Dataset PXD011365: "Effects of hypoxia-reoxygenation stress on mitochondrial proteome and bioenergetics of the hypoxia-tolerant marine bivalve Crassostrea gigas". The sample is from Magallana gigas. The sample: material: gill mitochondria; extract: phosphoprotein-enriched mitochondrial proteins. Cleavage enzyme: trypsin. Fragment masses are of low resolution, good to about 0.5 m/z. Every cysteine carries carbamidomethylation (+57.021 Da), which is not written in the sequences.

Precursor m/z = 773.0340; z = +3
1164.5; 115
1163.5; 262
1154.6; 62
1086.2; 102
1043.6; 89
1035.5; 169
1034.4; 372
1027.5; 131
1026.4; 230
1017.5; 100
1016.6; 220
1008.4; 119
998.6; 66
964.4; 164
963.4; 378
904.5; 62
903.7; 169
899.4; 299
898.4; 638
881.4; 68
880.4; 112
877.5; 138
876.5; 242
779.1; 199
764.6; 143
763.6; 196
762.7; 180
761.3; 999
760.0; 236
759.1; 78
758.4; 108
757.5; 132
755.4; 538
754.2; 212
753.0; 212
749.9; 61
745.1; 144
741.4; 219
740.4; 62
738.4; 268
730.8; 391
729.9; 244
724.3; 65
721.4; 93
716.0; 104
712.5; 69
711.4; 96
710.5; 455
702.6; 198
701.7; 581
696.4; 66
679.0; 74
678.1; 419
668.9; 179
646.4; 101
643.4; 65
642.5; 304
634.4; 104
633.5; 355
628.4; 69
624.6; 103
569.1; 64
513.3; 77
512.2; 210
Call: ERPEPSSDQKEASTPSQTSQK, probability 0.99
Explained intensity: 48%; Bond coverage: 10 of 20; Protein match: Signal peptidase complex subunit 1 (A0A8W8K4P9); Organism: Magallana gigas
Ions assigned: 512.2 -> b4; 513.3 -> b4+i; 633.5 -> b11-18^2; 642.5 -> b11^2; 646.4 -> y12^2; 668.9 -> b12-18^2; 678.1 -> b12^2 or y19^3; 696.4 -> b6; 710.5 -> y13^2; 721.4 -> b13^2; 876.5 -> y8; 877.5 -> y8+i; 880.4 -> b8-18; 898.4 -> b8; 899.4 -> b8+i; 903.7 -> y17^2; 963.4 -> y9; 964.4 -> y9+i; 1008.4 -> b9-18; 1016.6 -> y19^2; 1026.4 -> b9; 1027.5 -> b9+i; 1034.4 -> y10; 1035.5 -> y10+i; 1086.2 -> b20^2; 1154.6 -> b10; 1163.5 -> y11; 1164.5 -> y11+i